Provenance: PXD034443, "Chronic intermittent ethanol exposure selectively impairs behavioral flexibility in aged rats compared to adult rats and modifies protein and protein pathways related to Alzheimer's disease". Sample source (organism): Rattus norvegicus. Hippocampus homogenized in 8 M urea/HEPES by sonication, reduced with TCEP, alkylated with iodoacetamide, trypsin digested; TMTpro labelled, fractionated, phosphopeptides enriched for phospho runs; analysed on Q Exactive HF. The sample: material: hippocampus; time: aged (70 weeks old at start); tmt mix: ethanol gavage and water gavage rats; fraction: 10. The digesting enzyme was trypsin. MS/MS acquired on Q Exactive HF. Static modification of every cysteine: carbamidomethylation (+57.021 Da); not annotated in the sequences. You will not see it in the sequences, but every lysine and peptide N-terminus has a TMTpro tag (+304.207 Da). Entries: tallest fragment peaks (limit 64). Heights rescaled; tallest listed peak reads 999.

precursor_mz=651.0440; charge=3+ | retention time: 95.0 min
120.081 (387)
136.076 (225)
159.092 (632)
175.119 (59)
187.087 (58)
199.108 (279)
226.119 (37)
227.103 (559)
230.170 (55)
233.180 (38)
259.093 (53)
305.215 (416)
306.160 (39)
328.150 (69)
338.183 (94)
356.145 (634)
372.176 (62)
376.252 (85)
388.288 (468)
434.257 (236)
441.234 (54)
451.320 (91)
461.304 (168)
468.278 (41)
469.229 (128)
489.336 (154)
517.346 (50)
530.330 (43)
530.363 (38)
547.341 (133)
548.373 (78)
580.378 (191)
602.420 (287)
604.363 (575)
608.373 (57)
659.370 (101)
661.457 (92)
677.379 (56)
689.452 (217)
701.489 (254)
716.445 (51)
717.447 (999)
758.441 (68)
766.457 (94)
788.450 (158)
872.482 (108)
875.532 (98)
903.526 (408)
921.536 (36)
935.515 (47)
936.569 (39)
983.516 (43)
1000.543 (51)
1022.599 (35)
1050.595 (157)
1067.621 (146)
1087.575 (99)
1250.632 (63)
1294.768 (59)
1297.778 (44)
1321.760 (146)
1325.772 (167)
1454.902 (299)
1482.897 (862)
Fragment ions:
y1	175.12
y4	530.33
y5	659.37
y6	758.44
y7	872.48
y8	1000.54
y9	1087.58
y10	1250.63
b1	376.25
b2	489.34
b3	602.42
b4	701.49
y8-NH3	983.52
Imm-Y	136.08
intact tag	305.22
Matches: {"AILVYSQNVEELLR": "99%"}
Modified residues: only the fixed ones
Share of listed intensity explained: 18%
Bonds covered: 11 of 13
Neutral mass: 1950.110 Da
Residues whose order the peaks leave open: E11-L13